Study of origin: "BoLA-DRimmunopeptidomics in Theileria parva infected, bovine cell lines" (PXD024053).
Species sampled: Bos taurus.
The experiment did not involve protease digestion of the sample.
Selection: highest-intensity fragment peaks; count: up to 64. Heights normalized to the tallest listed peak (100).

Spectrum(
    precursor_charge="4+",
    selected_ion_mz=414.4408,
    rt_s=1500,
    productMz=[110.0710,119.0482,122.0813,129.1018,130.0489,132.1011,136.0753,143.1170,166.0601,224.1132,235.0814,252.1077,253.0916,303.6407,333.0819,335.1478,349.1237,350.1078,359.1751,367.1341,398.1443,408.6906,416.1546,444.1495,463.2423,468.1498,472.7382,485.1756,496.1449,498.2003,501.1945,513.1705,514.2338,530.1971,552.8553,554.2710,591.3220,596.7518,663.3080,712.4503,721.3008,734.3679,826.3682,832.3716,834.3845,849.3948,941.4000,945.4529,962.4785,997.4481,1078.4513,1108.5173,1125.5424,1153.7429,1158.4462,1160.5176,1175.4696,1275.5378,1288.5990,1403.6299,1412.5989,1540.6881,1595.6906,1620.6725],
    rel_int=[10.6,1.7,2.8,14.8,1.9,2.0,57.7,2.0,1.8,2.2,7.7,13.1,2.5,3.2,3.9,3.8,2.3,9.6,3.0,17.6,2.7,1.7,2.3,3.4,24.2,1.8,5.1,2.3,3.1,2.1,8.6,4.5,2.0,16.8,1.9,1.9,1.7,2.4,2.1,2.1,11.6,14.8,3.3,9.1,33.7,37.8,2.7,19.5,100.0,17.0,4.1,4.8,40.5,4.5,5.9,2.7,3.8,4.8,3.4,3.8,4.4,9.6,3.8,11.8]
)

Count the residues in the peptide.
Residue count: 13.

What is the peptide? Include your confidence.
- NHDYYLDRDGRCK	0.99

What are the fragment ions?
y4 463.24, y6 734.37, y7 849.39, y8 962.48, y9 1125.54, y10 1288.60, y11 1403.63, y12 1540.69, y12^3 514.23, b2 252.11, b3 367.13, b4 530.20, b9^2 596.75, y1-18 129.10, y6-17^2 359.18, y7-17 832.37, y8-17 945.45, y8-18^2 472.74, y9-17 1108.52, y9-18^2 554.27, b2-17 235.08, b3-18 349.12, b3-17 350.11, b4-17 513.17, b9-17 1175.47, a2 224.11, internal HD 253.09, internal HDY 416.15, imm. H 110.07, imm. Y 136.08

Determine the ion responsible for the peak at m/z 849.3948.
The signal at m/z 849.3948 corresponds to y7, namely the last 7 residues (DRDGRCK), charge 1+.

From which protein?
TNF receptor superfamily member 8 (TNFRSF8, F1N0U5), residues 243 to 255.

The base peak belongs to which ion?
The ion observed at m/z 962.4785 is y8. It represents the last 8 residues (LDRDGRCK), charge 1+.